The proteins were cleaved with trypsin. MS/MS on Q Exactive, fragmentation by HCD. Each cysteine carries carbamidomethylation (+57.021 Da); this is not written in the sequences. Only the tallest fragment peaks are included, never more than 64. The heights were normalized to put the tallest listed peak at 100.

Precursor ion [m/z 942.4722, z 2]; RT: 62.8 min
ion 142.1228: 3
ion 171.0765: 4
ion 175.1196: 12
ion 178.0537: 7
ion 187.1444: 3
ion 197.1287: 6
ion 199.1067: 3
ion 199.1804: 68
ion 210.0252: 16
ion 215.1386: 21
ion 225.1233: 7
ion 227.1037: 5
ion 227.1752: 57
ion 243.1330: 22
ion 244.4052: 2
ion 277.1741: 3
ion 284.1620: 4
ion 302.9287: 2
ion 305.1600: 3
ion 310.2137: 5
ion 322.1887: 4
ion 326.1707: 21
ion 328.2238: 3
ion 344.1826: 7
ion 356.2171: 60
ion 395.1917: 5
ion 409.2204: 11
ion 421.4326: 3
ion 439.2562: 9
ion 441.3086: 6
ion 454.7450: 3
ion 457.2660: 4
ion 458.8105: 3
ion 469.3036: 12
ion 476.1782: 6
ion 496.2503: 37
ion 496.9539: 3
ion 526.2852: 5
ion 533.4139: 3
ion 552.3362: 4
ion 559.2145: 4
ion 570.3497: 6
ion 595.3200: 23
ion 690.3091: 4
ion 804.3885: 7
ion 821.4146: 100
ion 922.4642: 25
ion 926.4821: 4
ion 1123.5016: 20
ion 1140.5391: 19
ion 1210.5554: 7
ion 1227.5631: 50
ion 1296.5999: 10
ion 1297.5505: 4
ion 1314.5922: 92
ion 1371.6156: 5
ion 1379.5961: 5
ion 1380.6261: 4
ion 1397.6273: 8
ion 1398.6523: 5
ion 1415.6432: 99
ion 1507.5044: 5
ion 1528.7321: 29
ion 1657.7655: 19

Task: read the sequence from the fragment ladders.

From precursor m/z 942.4722 and charge 2+, the neutral mass comes to 1882.930 Da.

The y ladder begins at 19.018 (water plus a proton) and is read from the C-terminus:
y1 175.1196: +156.1018 = R
y2 322.1887: +147.0691 = F
y3 409.2204: +87.0317 = S
y4 496.2503: +87.0299 = S
y5 595.3200: +99.0697 = V
y7 821.4146: +226.0946 = a gap consistent with E + P
y8 922.4642: +101.0496 = T
y? 1140.5391: +218.0749 = a gap consistent with A + M(+15.99), or M + S
y? 1227.5631: +87.0240 = S
y? 1314.5922: +87.0291 = S
y? 1415.6432: +101.0510 = T
y? 1528.7321: +113.0889 = L/I
y? 1657.7655: +129.0334 = E
From the last y ion up to MH+: 226.17 = possibly L/I + L/I

The b ions, taken from the N-terminus, build up from a proton (1.007):
b2 227.1752: +226.1679 = possibly L/I + L/I
b3 356.2171: +129.0419 = E
b4 469.3036: +113.0865 = L/I
b5 570.3497: +101.0461 = T

Putting the steps together: {226.1679}ELTSS{218.0749}T{226.0946}VSSFR. This is not a full sequence. I and L are not distinguished.

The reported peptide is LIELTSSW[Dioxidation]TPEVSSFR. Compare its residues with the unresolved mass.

LI weighs 226.168, for the gap of 226.1679.
W[Dioxidation] weighs 218.069, for the gap of 218.0749.
PE weighs 226.095, for the gap of 226.0946.
Calculated mass 1882.931 Da; observed 1882.930 Da.

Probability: 90%
Fragment ions:
mz,ion
821.4146,y7
1415.6432,y12
1314.5922,y11
199.1804,a2
356.2171,b3
227.1752,b2
1227.5631,y10
496.2503,y4
1528.7321,y13
922.4642,y8
595.3200,y5
243.1330,int IE
326.1707,int PEV
215.1386,int LT
1123.5016,y9-NH3
1657.7655,y14
1140.5391,y9
175.1196,y1
469.3036,b4
409.2204,y3
1296.5999,y11-H2O
1397.6273,y12-H2O
804.3885,y7-NH3
225.1233,int IE-H2O
1210.5554,y10-NH3
344.1826,int ELT
441.3086,a4
570.3497,b5
197.1287,int LT-H2O
227.1037,int PE
457.2660,int IELT
552.3362,b5-H2O
1297.5505,y11-NH3
322.1887,y2
328.2238,a3
199.1067,int TP
187.1444,int LT-CO
305.1600,y2-NH3